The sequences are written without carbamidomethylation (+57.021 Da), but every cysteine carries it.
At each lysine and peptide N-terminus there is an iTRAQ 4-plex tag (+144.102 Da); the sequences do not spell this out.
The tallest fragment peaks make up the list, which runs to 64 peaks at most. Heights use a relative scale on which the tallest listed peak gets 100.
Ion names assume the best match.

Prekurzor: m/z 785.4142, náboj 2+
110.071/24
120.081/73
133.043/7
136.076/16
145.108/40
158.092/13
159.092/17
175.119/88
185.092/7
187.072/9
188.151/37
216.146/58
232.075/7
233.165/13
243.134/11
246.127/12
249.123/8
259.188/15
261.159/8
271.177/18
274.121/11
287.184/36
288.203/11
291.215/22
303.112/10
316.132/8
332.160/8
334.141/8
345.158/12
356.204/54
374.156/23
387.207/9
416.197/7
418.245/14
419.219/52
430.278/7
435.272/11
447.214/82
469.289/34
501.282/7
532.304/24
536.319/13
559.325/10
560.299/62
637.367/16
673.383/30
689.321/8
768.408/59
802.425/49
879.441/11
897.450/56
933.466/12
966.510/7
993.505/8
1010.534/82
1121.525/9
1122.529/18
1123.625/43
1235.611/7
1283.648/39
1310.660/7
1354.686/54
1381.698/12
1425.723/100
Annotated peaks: {"y1 +R": 175.119, "y2 +L": 288.203, "y3 +F": 435.272, "y4 +T": 536.319, "y5 +T": 637.367, "y6 +M": 768.408, "y7 +E": 897.450, "y8 +L": 1010.534, "y9 +L": 1123.625, "y10 +C": 1283.648, "y11 +A": 1354.686, "b1 +A": 216.146, "b2 +A": 287.184, "b3 +C": 447.214, "b4 +L": 560.299, "b5 +L": 673.383, "b6 +E": 802.425, "b7 +M": 933.466, "y1-NH3": 158.092, "y2-NH3": 271.177, "y3-NH3": 418.245, "y7-H2O": 879.441, "y8-NH3": 993.505, "a1": 188.151, "a2": 259.188, "a3": 419.219, "a4": 532.304, "AC internal": 232.075, "FL-CO internal": 233.165, "LE internal": 243.134, "CL-CO internal": 246.127, "TF internal": 249.123, "FL internal": 261.159, "CL internal": 274.121, "MTT-H2O internal": 316.132, "MTT internal": 334.141, "ACL internal": 345.158, "CLL internal": 387.207, "F immonium": 120.081, "C(cam) immonium": 133.043, "cleaved tag": 145.108}
Matches:
#1 AACLLEMTTFLR | near certain, 99%
Monoisotopic mass: 1568.8177 Da | Precursor error: -2.4 ppm | Bonds covered: 11 of 11 | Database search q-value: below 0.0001 | Protein match: Cilia- and flagella-associated protein 43 (Cfap43, E9Q7R9) | Protein positions: 1408-1419 | Order taken from the database: none

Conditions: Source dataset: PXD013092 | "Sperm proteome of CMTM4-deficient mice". Material from Mus musculus was analysed. Experimental condition: material: sperm; itraq mix: Cmtm4 knockout and wild type. The peptides come from proteins digested with trypsin. Measurements were performed with Q Exactive as the instrument.